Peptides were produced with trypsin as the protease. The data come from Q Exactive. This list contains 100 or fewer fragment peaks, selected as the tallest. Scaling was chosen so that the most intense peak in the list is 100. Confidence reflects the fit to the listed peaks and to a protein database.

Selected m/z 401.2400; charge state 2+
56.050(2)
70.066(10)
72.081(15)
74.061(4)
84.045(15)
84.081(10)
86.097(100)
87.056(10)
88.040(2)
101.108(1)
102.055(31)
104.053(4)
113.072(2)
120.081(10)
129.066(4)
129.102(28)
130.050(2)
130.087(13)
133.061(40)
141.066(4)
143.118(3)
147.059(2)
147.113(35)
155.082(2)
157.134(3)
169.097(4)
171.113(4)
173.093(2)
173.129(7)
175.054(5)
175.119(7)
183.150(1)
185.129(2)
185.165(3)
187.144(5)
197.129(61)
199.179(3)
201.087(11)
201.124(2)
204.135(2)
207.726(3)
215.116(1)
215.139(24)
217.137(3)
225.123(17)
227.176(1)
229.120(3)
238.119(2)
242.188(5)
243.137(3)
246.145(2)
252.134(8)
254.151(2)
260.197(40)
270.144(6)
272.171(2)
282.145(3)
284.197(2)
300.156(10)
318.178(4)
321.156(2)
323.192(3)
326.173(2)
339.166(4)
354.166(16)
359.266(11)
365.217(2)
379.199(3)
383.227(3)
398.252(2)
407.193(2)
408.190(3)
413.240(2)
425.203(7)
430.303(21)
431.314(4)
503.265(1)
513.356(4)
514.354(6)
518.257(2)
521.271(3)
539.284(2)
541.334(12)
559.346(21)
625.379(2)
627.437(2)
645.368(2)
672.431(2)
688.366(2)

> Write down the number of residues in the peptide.
Peptide length = 7 residues.

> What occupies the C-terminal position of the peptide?
It is lysine (K).

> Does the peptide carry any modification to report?
No, there is none to report.

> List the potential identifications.
  ELEAVLK | 99%

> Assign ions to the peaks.
ion	m/z
V immonium	72.081
E-18 immonium	84.045
K-17 immonium	84.081
L/I immonium	86.097
K immonium	101.108
a1	102.055
y1-18	129.102
y1-17	130.087
internal AV-28	143.118
y1	147.113
internal AV	171.113
internal EA-28	173.093
internal EA	201.087
a2	215.139
b2-18	225.123
y2-18	242.188
b2	243.137
y2	260.197
internal EAV-18	282.145
internal AVL	284.197
internal EAV	300.156
b3-18	354.166
y3	359.266
internal LEAV	413.240
b4-18	425.203
y4	430.303
y5-18	541.334
y5	559.346
y6	672.431

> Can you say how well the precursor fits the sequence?
Theory gives m/z 401.2395; the error is then +1.3 ppm.

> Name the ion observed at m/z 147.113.
You are looking at y1 at m/z 147.113, which corresponds to the last residue (K), charge 1+.